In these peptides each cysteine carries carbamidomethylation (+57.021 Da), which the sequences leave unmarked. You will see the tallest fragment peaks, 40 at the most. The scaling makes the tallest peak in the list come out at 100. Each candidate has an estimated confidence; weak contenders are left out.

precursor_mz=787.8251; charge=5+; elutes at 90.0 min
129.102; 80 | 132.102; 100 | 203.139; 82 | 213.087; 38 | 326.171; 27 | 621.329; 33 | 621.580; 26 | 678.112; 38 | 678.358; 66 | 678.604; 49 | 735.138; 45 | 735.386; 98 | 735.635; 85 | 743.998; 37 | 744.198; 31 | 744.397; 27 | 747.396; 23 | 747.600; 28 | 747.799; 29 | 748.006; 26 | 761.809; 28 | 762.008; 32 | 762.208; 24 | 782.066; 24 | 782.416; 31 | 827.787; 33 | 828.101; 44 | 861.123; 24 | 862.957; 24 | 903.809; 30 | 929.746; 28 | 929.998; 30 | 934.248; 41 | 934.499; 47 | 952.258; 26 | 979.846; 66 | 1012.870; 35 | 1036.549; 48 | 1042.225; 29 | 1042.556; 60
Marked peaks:
m/z 132.10: y1
m/z 203.14: y2
m/z 762.21: y33⁵⁺
m/z 903.81: b22³⁺
m/z 979.85: b24³⁺
m/z 1012.87: b25³⁺
m/z 1036.55: b26³⁺
m/z 326.17: internal PDL
Proposed sequence: KIHEEEVRELQEQLARQQVHVELDVAKPDLTAAL, probability 0.60

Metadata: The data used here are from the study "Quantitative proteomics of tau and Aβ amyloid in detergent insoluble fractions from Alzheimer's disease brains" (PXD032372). The biological source of the sample is Homo sapiens. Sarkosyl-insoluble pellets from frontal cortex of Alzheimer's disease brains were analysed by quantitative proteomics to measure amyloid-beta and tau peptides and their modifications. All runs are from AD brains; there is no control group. Enzyme: Lys-N. Instrument: Orbitrap Eclipse, HCD.